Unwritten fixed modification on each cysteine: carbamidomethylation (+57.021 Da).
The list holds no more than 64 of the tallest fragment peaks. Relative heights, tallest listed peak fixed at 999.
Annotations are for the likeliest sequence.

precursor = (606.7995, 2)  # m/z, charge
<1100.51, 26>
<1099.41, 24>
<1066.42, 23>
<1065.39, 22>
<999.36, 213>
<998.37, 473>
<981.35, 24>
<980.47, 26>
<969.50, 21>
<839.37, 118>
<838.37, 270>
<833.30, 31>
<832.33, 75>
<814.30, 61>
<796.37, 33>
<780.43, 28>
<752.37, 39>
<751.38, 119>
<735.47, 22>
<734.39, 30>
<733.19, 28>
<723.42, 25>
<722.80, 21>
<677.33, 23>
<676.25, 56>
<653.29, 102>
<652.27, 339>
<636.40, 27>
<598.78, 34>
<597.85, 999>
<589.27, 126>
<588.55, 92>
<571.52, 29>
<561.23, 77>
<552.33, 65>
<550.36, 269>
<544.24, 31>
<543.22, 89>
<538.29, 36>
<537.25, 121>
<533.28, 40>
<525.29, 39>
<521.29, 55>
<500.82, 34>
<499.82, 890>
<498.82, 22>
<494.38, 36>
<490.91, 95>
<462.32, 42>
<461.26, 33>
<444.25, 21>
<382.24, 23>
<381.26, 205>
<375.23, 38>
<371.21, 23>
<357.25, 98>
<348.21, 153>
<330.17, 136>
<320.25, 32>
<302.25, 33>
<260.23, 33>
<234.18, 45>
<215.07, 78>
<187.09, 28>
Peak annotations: 597.85 prec-H2O++; 499.82 y9++; 998.37 y9; 652.27 y6; 838.37 y8; 550.36 y10++; 999.36 y9 13C; 381.26 y3; 537.25 y5; 751.38 y7; 839.37 y8 13C; 653.29 y6 13C; 357.25 b3-H2O; 490.91 y9-H2O++; 543.22 b5-H2O; 215.07 b2; 561.23 b5; 832.33 b8; 814.30 b8-H2O; 676.25 b6; 234.18 y2; 752.37 y7 13C; 375.23 b3; 538.29 y5 13C; 544.24 b5-H2O 13C; 833.30 b8 13C; 734.39 y7-NH3; 187.09 a2; 733.19 b7; 980.47 y9-H2O; 1099.41 y10; 382.24 y3 13C; 1066.42 b10; 677.33 b6 13C; 444.25 b4-H2O
Best candidate: LTCSVDGVFSK
Probability correct: 99%
PTMs: only the fixed ones
Chemical formula: C52H85N13O18S
Monoisotopic mass: 1211.5856 Da
Precursor mass error: -1.0 ppm
Explained intensity: 80%
Stretches of unproven order: none

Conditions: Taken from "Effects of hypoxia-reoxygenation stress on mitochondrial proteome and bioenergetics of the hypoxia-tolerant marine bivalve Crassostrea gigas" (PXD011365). The analysed material came from Magallana gigas. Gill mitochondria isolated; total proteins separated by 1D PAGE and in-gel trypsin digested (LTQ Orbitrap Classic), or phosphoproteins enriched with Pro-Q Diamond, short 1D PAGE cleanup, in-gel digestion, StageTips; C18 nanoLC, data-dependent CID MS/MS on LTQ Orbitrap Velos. The sample: material: gill mitochondria; extract: phosphoprotein-enriched mitochondrial proteins. The protein sample was treated with trypsin for digestion. The fragment scans are low resolution (about ±0.5 m/z).